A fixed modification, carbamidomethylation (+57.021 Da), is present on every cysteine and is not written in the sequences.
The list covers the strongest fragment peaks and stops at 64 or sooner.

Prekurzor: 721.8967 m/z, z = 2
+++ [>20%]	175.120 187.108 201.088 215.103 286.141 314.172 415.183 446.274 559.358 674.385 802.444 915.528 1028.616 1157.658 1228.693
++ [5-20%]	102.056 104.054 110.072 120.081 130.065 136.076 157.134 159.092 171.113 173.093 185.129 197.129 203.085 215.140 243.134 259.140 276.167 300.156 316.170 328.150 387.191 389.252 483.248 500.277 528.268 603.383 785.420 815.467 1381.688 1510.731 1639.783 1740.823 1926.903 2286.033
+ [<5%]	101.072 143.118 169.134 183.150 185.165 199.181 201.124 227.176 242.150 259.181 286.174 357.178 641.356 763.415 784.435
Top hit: DVAELLQDIGLTR [0.99]
Modifications: none; Molecular formula: C62H107N17O22; Precursor error: +0.8 ppm; Cleavages seen: 11 of 12; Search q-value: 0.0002; Protein's organism: Streptomyces rimosus; Observed mass: 1441.779 Da
Fragment matches:
* 915.528 = y8
* 802.444 = y7
* 215.103 = b2
* 187.108 = a2
* 1028.616 = y9
* 559.358 = y5
* 201.088 = AE internal
* 286.141 = b3
* 415.183 = b4
* 674.385 = y6
* 446.274 = y4
* 1228.693 = y11
* 1157.658 = y10
* 175.120 = y1
* 314.172 = AEL internal
* 528.268 = b5
* 276.167 = y2
* 785.420 = y7-NH3
* 389.252 = y3
* 102.056 = imm(E)
* 387.191 = a4
* 173.093 = AE-CO internal
* 171.113 = VA internal
* 300.156 = VAE internal
* 197.129 = LT-H2O internal
* 259.140 = y2-NH3
* 215.140 = LT internal
* 243.134 = EL internal
* 199.181 = LL-CO internal
* 357.178 = LQD internal
* 784.435 = y7-H2O
* 242.150 = LQ internal
* 641.356 = b6
* 101.072 = imm(Q)
* 143.118 = VA-CO internal
* 227.176 = LL internal

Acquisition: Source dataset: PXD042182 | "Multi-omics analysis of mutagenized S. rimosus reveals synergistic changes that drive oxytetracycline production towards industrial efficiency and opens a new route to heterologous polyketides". In terms of species, the sample is from Streptomyces rimosus subsp. rimosus. Experimental condition: material: cells. For digestion, trypsin was used. Recorded on Q Exactive HF. Peaks come from MaxQuant's processed lists, in which most multiply charged fragments are given as 1+.